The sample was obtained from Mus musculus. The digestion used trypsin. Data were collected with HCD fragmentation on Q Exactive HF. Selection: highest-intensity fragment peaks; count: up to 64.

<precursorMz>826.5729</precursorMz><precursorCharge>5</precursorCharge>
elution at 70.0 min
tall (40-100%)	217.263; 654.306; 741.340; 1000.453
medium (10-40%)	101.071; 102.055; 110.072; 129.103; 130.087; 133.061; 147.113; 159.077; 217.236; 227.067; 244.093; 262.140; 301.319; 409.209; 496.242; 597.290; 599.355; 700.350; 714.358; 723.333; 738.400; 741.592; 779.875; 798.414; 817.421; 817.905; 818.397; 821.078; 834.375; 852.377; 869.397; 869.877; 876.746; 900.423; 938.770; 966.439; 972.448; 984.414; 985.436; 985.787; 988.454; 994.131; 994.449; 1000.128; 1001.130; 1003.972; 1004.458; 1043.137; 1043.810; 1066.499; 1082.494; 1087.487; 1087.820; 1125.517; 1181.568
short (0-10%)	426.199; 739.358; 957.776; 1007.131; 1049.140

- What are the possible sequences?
  TGTLTQNRM[Oxidation]TVAHMWFDNQIHEADTTEDQSGTSFDK
Estimated confidence: 90%
Other candidates: TGTLTQNRMTVAHM[Oxidation]WFDNQIHEADTTEDQSGTSFDK (prob. 5%)
Too few site-determining ions to place the modification firmly.

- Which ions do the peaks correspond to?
  741.340 is y7, 654.306 is y6, 1087.820 is b28^3+ iso1, 102.055 is imm E, 938.770 is b24^3+, 496.242 is y4, 852.377 is y8-17, 984.414 is y9, 147.113 is y1, 101.071 is imm Q, 714.358 is b13^2+, 244.093 is int. DQ, 262.140 is y2, 900.423 is b23^3+, 129.103 is y1-18, 779.875 is b14^2+, 409.209 is y3, 723.333 is y7-18, 972.448 is b25^3+, 876.746 is b22^3+, 110.072 is imm H, 597.290 is y5, 869.397 is y8, 1181.568 is b20^2+, 159.077 is b2, 1087.487 is b28^3+, 130.087 is y1-17, 1003.972 is b17^2+, 1049.140 is b27^3+, 426.199 is y8-18^2+